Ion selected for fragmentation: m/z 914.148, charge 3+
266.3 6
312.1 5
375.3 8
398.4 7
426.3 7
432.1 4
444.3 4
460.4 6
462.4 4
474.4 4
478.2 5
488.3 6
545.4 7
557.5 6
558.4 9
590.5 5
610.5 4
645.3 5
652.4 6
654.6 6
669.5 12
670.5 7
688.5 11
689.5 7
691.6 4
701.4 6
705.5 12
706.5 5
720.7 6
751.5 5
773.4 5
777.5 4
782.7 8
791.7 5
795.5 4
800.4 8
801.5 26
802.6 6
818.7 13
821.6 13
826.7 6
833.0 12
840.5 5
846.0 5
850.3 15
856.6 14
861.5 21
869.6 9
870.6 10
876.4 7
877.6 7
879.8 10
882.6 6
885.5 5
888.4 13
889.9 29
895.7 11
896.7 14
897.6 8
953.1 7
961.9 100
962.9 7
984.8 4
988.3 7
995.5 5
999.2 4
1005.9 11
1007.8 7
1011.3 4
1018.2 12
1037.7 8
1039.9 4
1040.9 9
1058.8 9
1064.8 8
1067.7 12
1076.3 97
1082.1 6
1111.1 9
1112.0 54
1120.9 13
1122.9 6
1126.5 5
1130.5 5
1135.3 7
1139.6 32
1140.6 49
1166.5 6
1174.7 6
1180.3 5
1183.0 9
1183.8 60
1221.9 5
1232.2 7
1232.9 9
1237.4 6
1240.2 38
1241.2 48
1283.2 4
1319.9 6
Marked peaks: y(6) at 669.5 | y(10) at 1120.9 | y(15)²⁺ at 833.0 | y(16)²⁺ at 889.9 | y(18)²⁺ at 961.9 | y(19)²⁺ at 1018.2 | y(21)²⁺ at 1111.1 | y(22)²⁺ at 1139.6 | y(24)²⁺ at 1240.2 | b(3) at 375.3 | b(4) at 462.4 | b(6) at 590.5 | b(7) at 705.5 | b(8) at 818.7 | y(9)-H2O at 1005.9 | b(7)-NH3 at 688.5 | b(11)-NH3 at 1058.8 | b(17)-H2O²⁺ at 850.3 | b(8)-NH3 or b(16)-H2O²⁺ at 801.5 | b(7) isotope at 706.5
Candidates, best first:
1) IFNSGADLSGITEENAPLKLSQAVHK selected as M+1, 75%
2) IFNSGADLSGITEEN(+0.98)APLKLSQAVHK, 15%
Deamidation and a 13C precursor both add about 1 Da.
Protein: Alpha-1-antitrypsin 1-5 (Serpina1e, Q00898)
Protein positions: 329-354
Taxon: Mus musculus

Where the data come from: The sample originates from Mus musculus. The peptides come from proteins digested with trypsin. For these measurements the instrument was LTQ Orbitrap Elite and fragmentation was done by CID. The fragment scans are low resolution (about ±0.5 m/z).